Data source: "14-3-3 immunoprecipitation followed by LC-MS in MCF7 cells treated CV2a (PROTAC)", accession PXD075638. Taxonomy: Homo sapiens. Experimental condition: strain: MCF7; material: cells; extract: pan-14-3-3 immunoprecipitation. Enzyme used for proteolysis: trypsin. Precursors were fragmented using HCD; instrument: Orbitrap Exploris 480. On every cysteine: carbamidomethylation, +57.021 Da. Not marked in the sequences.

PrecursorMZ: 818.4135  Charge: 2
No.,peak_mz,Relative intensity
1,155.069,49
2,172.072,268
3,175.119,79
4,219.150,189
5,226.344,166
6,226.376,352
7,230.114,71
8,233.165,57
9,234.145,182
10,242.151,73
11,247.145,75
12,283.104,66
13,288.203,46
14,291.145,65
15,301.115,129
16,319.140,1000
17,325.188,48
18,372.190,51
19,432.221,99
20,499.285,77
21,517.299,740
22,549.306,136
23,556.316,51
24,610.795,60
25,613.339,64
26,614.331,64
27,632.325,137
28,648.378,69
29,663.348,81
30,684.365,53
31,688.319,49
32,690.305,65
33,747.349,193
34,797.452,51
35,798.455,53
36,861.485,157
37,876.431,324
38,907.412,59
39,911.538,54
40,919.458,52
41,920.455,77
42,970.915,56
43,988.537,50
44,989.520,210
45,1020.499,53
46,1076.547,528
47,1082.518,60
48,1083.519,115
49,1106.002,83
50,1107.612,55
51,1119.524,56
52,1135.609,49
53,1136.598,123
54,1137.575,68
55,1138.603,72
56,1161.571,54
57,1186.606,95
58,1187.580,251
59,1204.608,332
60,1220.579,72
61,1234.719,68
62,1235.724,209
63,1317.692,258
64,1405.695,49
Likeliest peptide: not identified
Observed mass: 1634.812 Da